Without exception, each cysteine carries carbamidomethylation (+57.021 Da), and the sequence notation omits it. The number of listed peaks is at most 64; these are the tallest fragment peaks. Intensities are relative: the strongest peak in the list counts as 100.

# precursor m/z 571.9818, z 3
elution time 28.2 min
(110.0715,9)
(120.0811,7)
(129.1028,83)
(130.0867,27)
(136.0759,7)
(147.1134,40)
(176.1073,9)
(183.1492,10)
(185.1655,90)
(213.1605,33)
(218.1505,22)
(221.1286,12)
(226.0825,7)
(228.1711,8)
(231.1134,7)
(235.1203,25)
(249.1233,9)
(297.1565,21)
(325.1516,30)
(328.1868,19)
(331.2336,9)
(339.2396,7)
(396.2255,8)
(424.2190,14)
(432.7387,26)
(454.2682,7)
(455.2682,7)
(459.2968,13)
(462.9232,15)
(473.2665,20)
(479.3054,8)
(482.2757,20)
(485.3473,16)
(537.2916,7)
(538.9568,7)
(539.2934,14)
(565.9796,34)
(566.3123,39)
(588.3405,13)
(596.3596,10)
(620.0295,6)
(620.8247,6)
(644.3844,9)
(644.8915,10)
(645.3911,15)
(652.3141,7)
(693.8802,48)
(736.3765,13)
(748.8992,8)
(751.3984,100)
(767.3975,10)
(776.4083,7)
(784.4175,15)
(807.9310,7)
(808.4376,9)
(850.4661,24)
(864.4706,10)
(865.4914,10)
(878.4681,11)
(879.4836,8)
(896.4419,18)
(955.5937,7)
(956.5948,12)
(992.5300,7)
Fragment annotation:
| m/z | ion |
|---|---|
| 147.1134 | y1 |
| 218.1505 | y2 |
| 331.2336 | y3 |
| 459.2968 | y4 |
| 588.3405 | y5 |
| 751.3984 | y6 |
| 850.4661 | y7 |
| 693.8802 | y11(2+) |
| 462.9232 | y11(3+) |
| 807.9310 | y13(2+) |
| 538.9568 | y13(3+) |
| 213.1605 | b2 |
| 328.1868 | b3 |
| 736.3765 | b6 |
| 864.4706 | b7 |
| 432.7387 | b7(2+) |
| 482.2757 | b8(2+) |
| 748.8992 | b12(2+) |
| 784.4175 | b13(2+) |
| 129.1028 | y1-H2O |
| 130.0867 | y1-NH3 |
| 473.2665 | b8-H2O(2+) |
| 185.1655 | a2 |
| 565.9796 | precursor-H2O(3+) |
| 566.3123 | precursor-NH3(3+) |
| 228.1711 | int(KV) |
| 537.2916 | int(HRDK) |
| 110.0715 | immonium H |
| 136.0759 | immonium Y |
| 539.2934 | y13(3+) isotope |
| 808.4376 | y13(2+) isotope |
Hits:
#1 VLDHRDKVYEQLAK, probability 99%
Molecular formula: C76H124N22O23
Mass error: +1.5 ppm
Protein match: Protein UXT (UXT, Q9UBK9)

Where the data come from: Organism(s): Homo sapiens. Proteolysis: trypsin. For these spectra the fragmentation method was HCD.